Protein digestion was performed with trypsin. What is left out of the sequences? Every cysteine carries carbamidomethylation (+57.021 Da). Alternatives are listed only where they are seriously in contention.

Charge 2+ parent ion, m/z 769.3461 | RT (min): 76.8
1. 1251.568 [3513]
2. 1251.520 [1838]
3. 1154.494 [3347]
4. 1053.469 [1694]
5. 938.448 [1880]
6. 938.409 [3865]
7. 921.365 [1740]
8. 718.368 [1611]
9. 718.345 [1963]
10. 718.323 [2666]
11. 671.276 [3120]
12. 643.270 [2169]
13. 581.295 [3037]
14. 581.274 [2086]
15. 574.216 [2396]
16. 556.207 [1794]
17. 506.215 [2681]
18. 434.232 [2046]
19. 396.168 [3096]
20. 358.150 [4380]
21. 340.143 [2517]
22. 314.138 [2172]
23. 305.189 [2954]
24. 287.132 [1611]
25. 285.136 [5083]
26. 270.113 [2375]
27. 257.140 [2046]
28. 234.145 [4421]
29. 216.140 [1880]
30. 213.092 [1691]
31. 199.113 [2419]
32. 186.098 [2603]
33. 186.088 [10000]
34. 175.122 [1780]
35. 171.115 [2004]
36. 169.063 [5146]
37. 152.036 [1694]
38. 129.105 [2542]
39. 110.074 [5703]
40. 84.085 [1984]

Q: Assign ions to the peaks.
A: 169.063 [b2-NH3], 186.088 [b2], 234.145 [y2], 270.113 [b3-NH3], 287.132 [b3], 314.138 [PTD internal], 358.150 [GYH internal], 434.232 [y4], 581.295 [y5], 671.276 [PTDGYH internal], 718.345 [y6], 938.448 [y8], 1053.469 [y9], 1154.494 [y10], 1251.568 [y11]

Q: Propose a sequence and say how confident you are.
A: {"GQTPTDGYHFEASK": 0.99}

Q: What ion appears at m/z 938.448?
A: m/z 938.448, ion y8, the last 8 residues (GYHFEASK), charge 1+.

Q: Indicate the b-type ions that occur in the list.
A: b2 and b3.